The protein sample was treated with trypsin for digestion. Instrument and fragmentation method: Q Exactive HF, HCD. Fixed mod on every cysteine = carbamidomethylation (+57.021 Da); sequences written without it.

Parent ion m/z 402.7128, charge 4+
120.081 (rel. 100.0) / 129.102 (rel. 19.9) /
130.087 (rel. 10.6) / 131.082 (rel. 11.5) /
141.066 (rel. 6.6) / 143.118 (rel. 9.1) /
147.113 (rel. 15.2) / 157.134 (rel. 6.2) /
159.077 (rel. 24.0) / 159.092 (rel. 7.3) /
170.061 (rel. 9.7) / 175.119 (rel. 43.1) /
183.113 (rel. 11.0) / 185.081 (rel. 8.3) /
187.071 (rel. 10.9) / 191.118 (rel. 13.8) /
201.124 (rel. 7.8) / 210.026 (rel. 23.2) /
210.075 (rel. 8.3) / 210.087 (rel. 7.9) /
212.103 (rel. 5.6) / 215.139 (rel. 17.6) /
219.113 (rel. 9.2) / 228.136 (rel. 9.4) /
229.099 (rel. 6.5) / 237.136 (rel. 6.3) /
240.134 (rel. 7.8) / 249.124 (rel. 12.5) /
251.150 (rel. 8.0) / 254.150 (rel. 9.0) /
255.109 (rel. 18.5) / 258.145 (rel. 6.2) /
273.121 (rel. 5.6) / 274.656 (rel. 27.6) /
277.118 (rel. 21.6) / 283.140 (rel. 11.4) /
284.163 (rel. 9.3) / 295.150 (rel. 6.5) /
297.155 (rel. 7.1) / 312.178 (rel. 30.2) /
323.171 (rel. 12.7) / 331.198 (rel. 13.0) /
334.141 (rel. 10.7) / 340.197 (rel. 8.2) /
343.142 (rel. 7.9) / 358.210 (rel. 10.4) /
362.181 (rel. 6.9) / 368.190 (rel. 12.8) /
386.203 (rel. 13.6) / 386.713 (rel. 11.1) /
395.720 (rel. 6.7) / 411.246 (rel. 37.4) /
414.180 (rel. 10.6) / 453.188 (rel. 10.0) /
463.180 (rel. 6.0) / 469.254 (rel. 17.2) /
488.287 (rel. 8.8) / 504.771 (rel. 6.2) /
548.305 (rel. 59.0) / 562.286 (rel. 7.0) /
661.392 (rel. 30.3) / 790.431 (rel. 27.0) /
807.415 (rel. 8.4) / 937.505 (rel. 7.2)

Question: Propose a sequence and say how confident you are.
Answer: GGLSAVDAFEIHVHR (99%)

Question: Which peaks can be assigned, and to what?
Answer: immonium F = 120.081, int(SA-28) = 131.082, int(SA-18) = 141.066, int(SA) = 159.077, y1 = 175.119, int(LS-18) = 183.113, int(DA) = 187.071, int(AF-28) = 191.118, int(LS) = 201.124, int(AF) = 219.113, b3 = 228.136, int(HV) = 237.136, int(GLS-18) = 240.134, int(FE-28) = 249.124, int(IH) = 251.150, int(GLS) = 258.145, y4^2+ = 274.656, int(FE) = 277.118, y2-17 = 295.150, b4-18 = 297.155, y2 = 312.178, y5^2+ = 331.198, int(DAF) = 334.141, a5 = 358.210, b5-18 = 368.190, b5 = 386.203, y6-18^2+ = 386.713, y6^2+ = 395.720, y3 = 411.246, int(DAFE) = 463.180, y7^2+ = 469.254, y8^2+ = 504.771, y4 = 548.305, y9^2+ = 562.286, y5 = 661.392, y6 = 790.431, y7 = 937.505